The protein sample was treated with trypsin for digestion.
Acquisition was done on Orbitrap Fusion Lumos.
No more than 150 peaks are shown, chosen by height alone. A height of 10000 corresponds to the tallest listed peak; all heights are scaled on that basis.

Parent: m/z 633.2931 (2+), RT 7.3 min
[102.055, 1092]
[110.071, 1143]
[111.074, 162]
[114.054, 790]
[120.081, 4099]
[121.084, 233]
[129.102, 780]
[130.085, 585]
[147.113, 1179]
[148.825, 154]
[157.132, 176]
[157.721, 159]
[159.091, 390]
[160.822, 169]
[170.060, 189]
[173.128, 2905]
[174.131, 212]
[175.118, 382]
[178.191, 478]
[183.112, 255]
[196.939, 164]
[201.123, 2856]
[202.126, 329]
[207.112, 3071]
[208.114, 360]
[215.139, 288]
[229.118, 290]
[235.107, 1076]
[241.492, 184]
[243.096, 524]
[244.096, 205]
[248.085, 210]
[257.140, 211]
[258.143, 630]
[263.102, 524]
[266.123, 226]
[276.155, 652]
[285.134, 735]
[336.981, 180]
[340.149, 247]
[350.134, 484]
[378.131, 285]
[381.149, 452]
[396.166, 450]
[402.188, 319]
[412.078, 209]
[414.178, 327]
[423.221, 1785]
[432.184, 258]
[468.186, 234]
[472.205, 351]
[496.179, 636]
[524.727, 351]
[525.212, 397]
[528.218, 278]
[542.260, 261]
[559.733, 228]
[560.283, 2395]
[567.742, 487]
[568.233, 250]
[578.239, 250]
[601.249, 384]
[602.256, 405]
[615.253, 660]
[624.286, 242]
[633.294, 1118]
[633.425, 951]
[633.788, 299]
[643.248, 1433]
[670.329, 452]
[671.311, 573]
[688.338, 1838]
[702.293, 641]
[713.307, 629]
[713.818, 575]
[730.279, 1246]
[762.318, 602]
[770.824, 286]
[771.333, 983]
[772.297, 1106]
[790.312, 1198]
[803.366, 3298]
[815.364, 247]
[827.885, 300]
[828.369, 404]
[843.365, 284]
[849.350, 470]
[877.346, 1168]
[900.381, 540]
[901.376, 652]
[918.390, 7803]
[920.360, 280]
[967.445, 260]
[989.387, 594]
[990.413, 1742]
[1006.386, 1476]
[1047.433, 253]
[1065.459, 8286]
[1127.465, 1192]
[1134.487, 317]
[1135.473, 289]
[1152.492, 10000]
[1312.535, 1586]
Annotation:
ion	m/z
y1	147.113
y2	276.155
y3	423.221
y4	560.283
y5	688.338
y6	803.366
y6++	402.188
y7	918.390
y8	1065.459
y9	1152.492
b2	201.123
b5	578.239
b7	843.365
b8	990.413
y1-H2O	129.102
y1-NH3	130.085
y2-H2O	258.143
y5-H2O	670.329
y5-NH3	671.311
y7-H2O	900.381
y7-NH3	901.376
y8-H2O	1047.433
y8-NH3++	524.727
y9-H2O	1134.487
y9-NH3	1135.473
y9-H2O++	567.742
y9-NH3++	568.233
b2-H2O	183.112
a2	173.128
a7	815.364
p-H2O++	624.286
p++	633.294
int(SF-CO)	207.112
int(SF)	235.107
int(HF-CO)	257.140
int(FD)	263.102
int(QH)	266.123
int(HF)	285.134
int(SFD)	350.134
int(FDD)	378.131
int(DQH)	381.149
int(HFE-H2O)	396.166
int(HFE)	414.178
int(DDQH)	496.179
int(DQHF)	528.218
immonium E	102.055
immonium H	110.071
immonium F	120.081
immonium H iso1	111.074
immonium F iso1	121.084
a2 iso1	174.131
b2 iso1	202.126
int(SF-CO) iso1	208.114
Possible peptides:
1. ISFDDQHFEK 99%
PTMs: none
Formula: C57H80N14O19
Calculated mass: 1264.5724 Da
Precursor mass error: -0.6 ppm
Intensity explained: 73%
Neutral mass: 1264.572 Da